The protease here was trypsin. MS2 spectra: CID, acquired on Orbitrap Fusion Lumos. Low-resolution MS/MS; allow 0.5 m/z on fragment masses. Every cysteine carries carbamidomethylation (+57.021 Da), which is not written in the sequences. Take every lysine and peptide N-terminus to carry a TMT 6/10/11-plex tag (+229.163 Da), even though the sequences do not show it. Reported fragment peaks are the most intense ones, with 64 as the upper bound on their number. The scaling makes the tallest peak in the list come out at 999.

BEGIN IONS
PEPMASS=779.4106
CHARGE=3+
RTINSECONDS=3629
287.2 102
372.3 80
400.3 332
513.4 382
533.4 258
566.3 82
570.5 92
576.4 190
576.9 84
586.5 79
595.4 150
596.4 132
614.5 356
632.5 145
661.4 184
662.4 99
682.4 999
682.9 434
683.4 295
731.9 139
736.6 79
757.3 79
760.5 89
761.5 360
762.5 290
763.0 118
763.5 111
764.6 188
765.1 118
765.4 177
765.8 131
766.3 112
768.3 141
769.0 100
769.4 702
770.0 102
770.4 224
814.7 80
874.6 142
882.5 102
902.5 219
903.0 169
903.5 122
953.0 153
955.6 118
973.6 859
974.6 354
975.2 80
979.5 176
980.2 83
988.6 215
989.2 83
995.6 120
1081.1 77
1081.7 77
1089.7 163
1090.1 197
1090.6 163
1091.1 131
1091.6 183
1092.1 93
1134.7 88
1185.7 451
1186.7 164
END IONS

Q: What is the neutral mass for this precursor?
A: 2335.210 Da, obtained as 3 × (m/z − 1.00728).

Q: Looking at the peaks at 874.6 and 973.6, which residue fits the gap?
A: The difference is 99.0, which corresponds to valine (V), residue mass 99.1.

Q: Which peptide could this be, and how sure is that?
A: TCYDLLRPDVVLETAWR (confidence 99%)

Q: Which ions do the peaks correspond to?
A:
533.4,y4
874.6,y7
973.6,y8
1185.7,y10
769.4,b4
882.5,b5
995.6,b6
576.4,b7++
682.4,b9++
731.9,b10++
902.5,b13++
953.0,b14++
988.6,b15++
1081.7,b16++
757.3,y6-H2O
1134.7,b7-NH3
974.6,y8 13C
1186.7,y10 13C

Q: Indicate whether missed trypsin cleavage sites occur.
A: There are none.

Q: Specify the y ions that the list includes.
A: y4, y7, y8 and y10.

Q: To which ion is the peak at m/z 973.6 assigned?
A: The signal at m/z 973.6 is annotated y8: the last 8 residues (VVLETAWR), charge 1+.

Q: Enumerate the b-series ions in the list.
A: b4, b5, b6, b7, b9, b10, b13, b14, b15 and b16.